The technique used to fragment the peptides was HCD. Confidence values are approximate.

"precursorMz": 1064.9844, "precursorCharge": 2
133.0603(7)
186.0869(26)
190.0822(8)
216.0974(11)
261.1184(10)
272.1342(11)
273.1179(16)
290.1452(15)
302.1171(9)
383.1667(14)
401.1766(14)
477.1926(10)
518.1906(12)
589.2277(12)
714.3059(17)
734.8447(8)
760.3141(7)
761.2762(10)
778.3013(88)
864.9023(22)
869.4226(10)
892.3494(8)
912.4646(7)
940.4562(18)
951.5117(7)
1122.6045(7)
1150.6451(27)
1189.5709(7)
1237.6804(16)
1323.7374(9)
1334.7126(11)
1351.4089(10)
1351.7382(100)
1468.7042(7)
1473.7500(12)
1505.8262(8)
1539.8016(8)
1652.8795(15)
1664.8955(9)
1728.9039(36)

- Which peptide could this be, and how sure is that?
  ANSQPSAGRAPISNPGM(ox)SEAGN, probability 0.99

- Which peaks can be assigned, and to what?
  133.0603: y1
190.0822: y2
261.1184: y3
477.1926: y5
778.3013: y8
892.3494: y9
864.9023: y18^2
186.0869: b2
273.1179: b3
401.1766: b4
869.4226: b9
940.4562: b10
714.3059: y8-CH4SO
761.2762: y8-NH3
383.1667: b4-H2O
912.4646: a10
216.0974: internal SAG
302.1171: internal PGM(ox)
518.1906: internal PGM(ox)SE
589.2277: internal PGM(ox)SEA

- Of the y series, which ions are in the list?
  y1, y2, y3, y5, y8, y9 and y18.

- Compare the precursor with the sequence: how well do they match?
  Calculated m/z 1064.9874 implies an error of -2.9 ppm.

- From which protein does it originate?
  Replication protein A 32 kDa subunit (RPA2, P15927), residues 172 to 193.

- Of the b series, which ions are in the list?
  b2, b3, b4, b9 and b10.